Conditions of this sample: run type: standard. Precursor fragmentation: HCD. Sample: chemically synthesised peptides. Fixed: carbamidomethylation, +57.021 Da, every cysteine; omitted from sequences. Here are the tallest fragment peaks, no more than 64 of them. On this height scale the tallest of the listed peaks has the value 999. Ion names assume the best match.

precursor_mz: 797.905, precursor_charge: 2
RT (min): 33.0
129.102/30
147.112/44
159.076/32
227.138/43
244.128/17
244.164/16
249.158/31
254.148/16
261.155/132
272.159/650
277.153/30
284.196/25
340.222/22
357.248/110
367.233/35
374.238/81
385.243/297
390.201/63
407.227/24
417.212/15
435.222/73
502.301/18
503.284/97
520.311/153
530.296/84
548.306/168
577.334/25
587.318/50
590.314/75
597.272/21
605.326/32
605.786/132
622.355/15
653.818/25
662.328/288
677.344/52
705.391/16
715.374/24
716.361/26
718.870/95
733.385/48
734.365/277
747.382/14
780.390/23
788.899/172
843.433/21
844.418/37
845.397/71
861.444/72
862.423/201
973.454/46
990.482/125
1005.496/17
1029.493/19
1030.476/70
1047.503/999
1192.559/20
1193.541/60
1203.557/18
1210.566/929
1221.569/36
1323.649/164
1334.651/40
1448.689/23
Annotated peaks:
147.112	y1
261.155	y2
374.238	y3
503.284	y4
590.314	y5
677.344	y6
734.365	y7
862.423	y8
990.482	y9
1047.503	y10
1210.566	y11
605.786	y11 2+
1323.649	y12
662.328	y12 2+
718.870	y13 2+
747.382	y14 2+
159.076	b2
272.159	b3
385.243	b4
548.306	b5
605.326	b6
733.385	b7
861.444	b8
1005.496	b10
1221.569	b12
1334.651	b13
1448.689	b14
129.102	y1-H2O
244.128	y2-NH3
845.397	y8-NH3
973.454	y9-NH3
1029.493	y10-H2O
1030.476	y10-NH3
1192.559	y11-H2O
1193.541	y11-NH3
597.272	y11-NH3 2+
653.818	y12-NH3 2+
254.148	b3-H2O
367.233	b4-H2O
530.296	b5-H2O
587.318	b6-H2O
715.374	b7-H2O
716.361	b7-NH3
843.433	b8-H2O
844.418	b8-NH3
1203.557	b12-H2O
244.164	a3
357.248	a4
520.311	a5
577.334	a6
705.391	a7
788.899	p-H2O 2+
249.158	int(LY-CO)
277.153	int(LY)
284.196	int(GLL)
Interpretation: TGLLYGQQGSSELNK
Conf.: 0.99
Modified residues: none | Calculated monoisotopic mass: 1593.7999 Da | Observed mass: 1593.795 Da